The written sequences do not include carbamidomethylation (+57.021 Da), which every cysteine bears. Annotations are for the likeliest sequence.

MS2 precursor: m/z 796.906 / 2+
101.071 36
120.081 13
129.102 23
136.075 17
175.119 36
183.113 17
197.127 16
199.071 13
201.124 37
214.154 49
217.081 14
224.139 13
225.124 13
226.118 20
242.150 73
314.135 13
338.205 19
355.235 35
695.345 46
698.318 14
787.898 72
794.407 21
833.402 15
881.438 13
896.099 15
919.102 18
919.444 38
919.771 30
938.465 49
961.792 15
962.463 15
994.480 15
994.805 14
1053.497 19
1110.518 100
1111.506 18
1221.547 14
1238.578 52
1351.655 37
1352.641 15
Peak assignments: y1 at 175.12; y6 at 695.35; y7 at 794.41; y8 at 881.44; y9 at 938.47; y10 at 1053.50; y11 at 1110.52; y12 at 1238.58; y13 at 1351.66; b2 at 242.15; b3 at 355.24; y12-NH3 at 1221.55; b2-H2O at 224.14; b2-NH3 at 225.12; b3-NH3 at 338.21; a1 at 101.07; a2 at 214.15; p-H2O^2+ at 787.90; imm. Y at 136.08
Top candidate: QLLQGN[+0.9840]GSVGSNYVR
Confidence: 99%
Runners-up: nothing close
Modified residues: deamidation on N6
Elemental formula: C67H109N21O24
Theoretical neutral mass: 1591.7954 Da
Cleavages seen: 9 of 14
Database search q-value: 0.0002
Organism: Marchantia polymorpha
Observed mass: 1591.797 Da
Order taken from the database: Q1-L2, G10-V14

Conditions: Source species: Marchantia polymorpha. Recorded for this sample: run type: fraction series; material: thallus with rhizoids; pooled conditions: Tak-1, Tak-2, Mpfer-1, Mpmri-1; extract: strong cation exchange fractionation; fraction: SCX fraction 7. Cleavage enzyme: trypsin. Peptides were fragmented with HCD and the spectra were recorded on Q Exactive Plus.